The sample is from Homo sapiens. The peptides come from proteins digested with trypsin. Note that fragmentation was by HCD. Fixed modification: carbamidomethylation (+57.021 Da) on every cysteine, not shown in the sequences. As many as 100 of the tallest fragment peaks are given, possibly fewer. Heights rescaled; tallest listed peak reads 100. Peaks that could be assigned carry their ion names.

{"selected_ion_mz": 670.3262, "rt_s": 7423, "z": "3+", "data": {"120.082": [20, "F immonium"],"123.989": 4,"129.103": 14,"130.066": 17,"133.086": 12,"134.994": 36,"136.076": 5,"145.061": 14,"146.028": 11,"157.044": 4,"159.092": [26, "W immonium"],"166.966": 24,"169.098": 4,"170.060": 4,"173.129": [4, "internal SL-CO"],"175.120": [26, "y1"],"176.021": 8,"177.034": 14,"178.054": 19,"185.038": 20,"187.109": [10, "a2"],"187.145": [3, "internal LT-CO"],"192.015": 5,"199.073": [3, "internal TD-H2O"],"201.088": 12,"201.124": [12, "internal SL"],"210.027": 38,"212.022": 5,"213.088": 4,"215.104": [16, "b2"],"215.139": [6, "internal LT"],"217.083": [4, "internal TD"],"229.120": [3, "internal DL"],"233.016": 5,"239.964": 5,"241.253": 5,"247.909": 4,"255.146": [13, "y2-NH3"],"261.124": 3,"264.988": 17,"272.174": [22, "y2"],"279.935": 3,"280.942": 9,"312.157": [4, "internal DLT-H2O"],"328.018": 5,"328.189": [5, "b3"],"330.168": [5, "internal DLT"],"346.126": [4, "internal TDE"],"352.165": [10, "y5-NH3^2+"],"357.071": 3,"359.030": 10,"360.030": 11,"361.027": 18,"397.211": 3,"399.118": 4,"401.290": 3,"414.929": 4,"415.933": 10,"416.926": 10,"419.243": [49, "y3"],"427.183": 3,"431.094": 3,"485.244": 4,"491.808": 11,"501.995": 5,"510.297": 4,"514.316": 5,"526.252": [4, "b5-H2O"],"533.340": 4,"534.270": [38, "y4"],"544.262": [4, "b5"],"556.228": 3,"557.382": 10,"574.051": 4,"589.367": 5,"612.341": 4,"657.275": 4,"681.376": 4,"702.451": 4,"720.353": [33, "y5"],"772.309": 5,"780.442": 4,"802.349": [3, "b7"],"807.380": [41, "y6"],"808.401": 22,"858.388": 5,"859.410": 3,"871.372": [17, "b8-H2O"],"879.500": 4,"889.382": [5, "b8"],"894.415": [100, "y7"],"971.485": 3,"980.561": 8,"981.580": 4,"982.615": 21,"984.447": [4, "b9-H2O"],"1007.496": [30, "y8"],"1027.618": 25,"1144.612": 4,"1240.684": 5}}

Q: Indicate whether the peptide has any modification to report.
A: No reportable modification.

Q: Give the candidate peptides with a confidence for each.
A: VDLTDEESLLSSWDFPR - 99%